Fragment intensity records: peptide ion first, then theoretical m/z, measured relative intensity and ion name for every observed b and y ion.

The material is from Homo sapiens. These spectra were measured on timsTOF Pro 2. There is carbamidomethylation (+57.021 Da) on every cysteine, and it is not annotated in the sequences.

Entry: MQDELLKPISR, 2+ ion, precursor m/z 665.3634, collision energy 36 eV
> 375.133/42 "b3"
> 375.235/81 "y3"
> 472.288/100 "y4"
> 504.176/74 "b4"
> 600.383/33 "y5"
> 617.260/32 "b5"
> 713.467/69 "y6"
> 826.551/76 "y7"
> 1070.620/44 "y9"

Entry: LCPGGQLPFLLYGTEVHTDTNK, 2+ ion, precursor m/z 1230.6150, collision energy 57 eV
> 274.122/86 "b2"
> 362.203/100 "y3"
> 578.278/60 "y5"
> 613.276/85 "b6"
> 715.337/61 "y6"
> 726.360/59 "b7"
> 814.405/52 "y7"
> 970.482/67 "b9"
> 1044.496/57 "y9"
> 1083.566/25 "b10"
> 1264.580/76 "y11"
> 1359.713/38 "b12"
> 1377.664/49 "y12"
> 1637.817/19 "y14"

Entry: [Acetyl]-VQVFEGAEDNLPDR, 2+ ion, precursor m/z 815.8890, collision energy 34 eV
> 290.146/73 "y2"
> 387.199/35 "y3"
> 500.283/23 "y4"
> 702.346/21 "b6"
> 729.353/51 "y6"
> 773.383/26 "b7"
> 858.395/29 "y7"
> 929.432/100 "y8"
> 1017.452/10 "b9"
> 1115.496/28 "y10"
> 1131.495/35 "b10"
> 1244.579/39 "b11"

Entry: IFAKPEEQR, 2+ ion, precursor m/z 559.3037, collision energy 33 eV
> 303.178/32 "y2"
> 332.197/9 "b3"
> 432.220/18 "y3"
> 561.263/12 "y4"
> 658.315/100 "y5"
> 786.410/20 "y6"
> 857.448/57 "y7"
> 1004.516/14 "y8"

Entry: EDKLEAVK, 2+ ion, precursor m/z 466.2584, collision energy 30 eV
> 246.181/76 "y2"
> 317.218/59 "y3"
> 486.256/100 "b4"
> 559.345/65 "y5"
> 615.298/19 "b5"
> 686.336/79 "b6"
> 687.440/86 "y6"
> 802.467/76 "y7"

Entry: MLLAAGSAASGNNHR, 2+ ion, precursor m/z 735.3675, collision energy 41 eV
> 245.132/25 "b2"
> 358.216/42 "b3"
> 426.221/100 "y3"
> 429.253/37 "b4"
> 500.290/42 "b5"
> 557.312/39 "b6"
> 597.285/14 "y5"
> 684.317/50 "y6"
> 755.354/22 "y7"
> 786.418/31 "b9"
> 826.391/22 "y8"
> 913.423/24 "y9"
> 970.445/15 "y10"
> 1041.482/42 "y11"
> 1112.519/37 "y12"
> 1225.603/18 "y13"

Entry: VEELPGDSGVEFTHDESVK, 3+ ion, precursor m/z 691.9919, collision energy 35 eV
> 229.118/64 "b2"
> 358.161/56 "b3"
> 462.256/62 "y4"
> 471.245/73 "b4"
> 577.283/38 "y5"
> 624.299/43 "y11 2+"
> 714.342/41 "y6"
> 725.328/74 "y13 2+"
> 753.839/80 "y14 2+"
> 802.365/100 "y15 2+"
> 815.389/20 "y7"
> 858.907/83 "y16 2+"
> 923.429/65 "y17 2+"
> 962.458/68 "y8"
> 987.950/26 "y18 2+"
> 1091.500/31 "y9"
> 1190.569/34 "y10"

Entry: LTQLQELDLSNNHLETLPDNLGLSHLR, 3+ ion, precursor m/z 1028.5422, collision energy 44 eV
> 288.203/38 "y2"
> 343.198/45 "b3"
> 456.282/34 "b4"
> 512.294/26 "y4"
> 561.307/50 "y10 2+"
> 584.340/49 "b5"
> 617.849/35 "y11 2+"
> 682.399/57 "y6"
> 713.383/22 "b6"
> 826.467/40 "b7"
> 874.944/39 "b15 2+"
> 909.526/19 "y8"
> 914.987/26 "y16 2+"
> 941.494/16 "b8"
> 972.008/36 "y17 2+"
> 982.010/50 "b17 2+"
> 1015.524/35 "y18 2+"
> 1072.066/100 "y19 2+"
> 1121.606/18 "y10"
> 1129.580/30 "y20 2+"
> 1186.122/19 "y21 2+"
> 1234.690/17 "y11"
> 1250.643/27 "y22 2+"
> 1255.653/31 "b11"
> 1314.672/43 "y23 2+"
> 1335.738/14 "y12"
> 1371.214/19 "y24 2+"

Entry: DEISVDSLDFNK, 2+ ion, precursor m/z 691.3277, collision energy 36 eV
> 245.077/71 "b2"
> 358.161/67 "b3"
> 408.224/55 "y3"
> 445.193/67 "b4"
> 523.251/81 "y4"
> 636.335/26 "y5"
> 723.367/28 "y6"
> 746.320/52 "b7"
> 838.394/100 "y7"
> 937.463/31 "y8"
> 1024.495/84 "y9"
> 1137.579/21 "y10"

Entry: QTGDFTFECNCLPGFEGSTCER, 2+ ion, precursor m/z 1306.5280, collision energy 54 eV
> 549.230/70 "b5"
> 709.293/33 "y6"
> 838.336/100 "y7"
> 926.389/43 "b8"
> 985.404/30 "y8"
> 1139.479/66 "y10"

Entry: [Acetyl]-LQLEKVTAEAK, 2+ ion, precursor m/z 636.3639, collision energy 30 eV
> 218.150/33 "y2"
> 284.160/44 "b2"
> 347.193/37 "y3"
> 418.230/100 "y4"
> 618.346/60 "y6"
> 854.498/50 "b7"
> 925.535/19 "b8"
> 988.567/86 "y9"
> 1054.578/35 "b9"
> 1125.615/10 "b10"

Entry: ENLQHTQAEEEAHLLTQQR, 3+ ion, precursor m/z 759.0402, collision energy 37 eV
> 431.236/61 "y3"
> 448.259/57 "y7 2+"
> 483.778/72 "y8 2+"
> 485.235/25 "b4"
> 532.284/55 "y4"
> 622.294/48 "b5"
> 645.368/99 "y5"
> 655.286/57 "b11 2+"
> 712.860/88 "y12 2+"
> 723.342/33 "b6"
> 758.452/71 "y6"
> 759.334/26 "b13 2+"
> 776.889/57 "y13 2+"
> 827.413/100 "y14 2+"
> 872.418/61 "b15 2+"
> 895.511/72 "y7"
> 895.943/89 "y15 2+"
> 922.438/43 "b8"
> 959.972/71 "y16 2+"
> 966.548/18 "y8"
> 986.972/18 "b17 2+"
> 1051.480/53 "b9"
> 1095.591/47 "y9"
> 1224.633/42 "y10"
> 1309.566/30 "b11"